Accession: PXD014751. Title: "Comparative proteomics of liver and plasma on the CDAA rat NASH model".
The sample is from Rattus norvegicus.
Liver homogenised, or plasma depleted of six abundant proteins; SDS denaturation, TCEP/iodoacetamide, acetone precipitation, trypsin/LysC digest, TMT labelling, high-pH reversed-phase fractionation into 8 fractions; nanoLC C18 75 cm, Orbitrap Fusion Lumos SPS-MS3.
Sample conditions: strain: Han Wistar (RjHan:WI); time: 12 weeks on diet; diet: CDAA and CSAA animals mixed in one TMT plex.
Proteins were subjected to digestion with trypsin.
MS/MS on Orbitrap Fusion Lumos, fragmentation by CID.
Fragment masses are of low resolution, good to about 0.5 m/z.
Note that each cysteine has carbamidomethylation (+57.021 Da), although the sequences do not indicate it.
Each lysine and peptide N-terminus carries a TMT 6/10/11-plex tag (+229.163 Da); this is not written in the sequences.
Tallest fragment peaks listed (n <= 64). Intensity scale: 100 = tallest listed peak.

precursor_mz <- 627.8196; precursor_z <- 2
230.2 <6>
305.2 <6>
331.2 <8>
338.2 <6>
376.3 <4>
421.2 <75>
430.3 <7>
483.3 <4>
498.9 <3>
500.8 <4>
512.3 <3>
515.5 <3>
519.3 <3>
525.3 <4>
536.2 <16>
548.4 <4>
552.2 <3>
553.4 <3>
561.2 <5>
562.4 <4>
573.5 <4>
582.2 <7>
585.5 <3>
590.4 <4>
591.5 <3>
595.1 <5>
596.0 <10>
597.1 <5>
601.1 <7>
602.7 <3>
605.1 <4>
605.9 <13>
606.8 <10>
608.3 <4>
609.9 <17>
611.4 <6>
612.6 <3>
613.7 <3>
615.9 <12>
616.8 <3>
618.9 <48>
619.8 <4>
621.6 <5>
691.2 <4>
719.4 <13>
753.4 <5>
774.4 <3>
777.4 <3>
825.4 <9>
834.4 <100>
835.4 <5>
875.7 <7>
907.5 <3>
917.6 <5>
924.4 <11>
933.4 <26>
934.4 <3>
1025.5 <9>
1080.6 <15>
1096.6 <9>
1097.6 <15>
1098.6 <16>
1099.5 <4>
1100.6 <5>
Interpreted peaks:
y(3)+ +VFR	421.2
y(4)+ +D	536.2
y(6)+ +CE	825.4
y(7)+ +V	924.4
b(1)+ +T	331.2
b(2)+ +V	430.3
b(3)+ +C	590.4
b(4)+ +E	719.4
b(5)+ +D	834.4
b(6)+ +V	933.4
b(7)+ +F	1080.6
y(2)-NH3+	305.2
y(4)-NH3+	519.3
parent-H2O++	618.9
b(5)+ 13C	835.4
b(6)+ 13C	934.4
Leading candidate: TVCEDVFR
Assignment confidence: secure
Molecular formula: C51[13C]4H88N13[15N]O17S; Calculated monoisotopic mass: 1253.6277 Da; Error: -2.4 ppm; Bonds covered: 7 of 7; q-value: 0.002; Taxon: Rattus norvegicus; Neutral mass: 1253.625 Da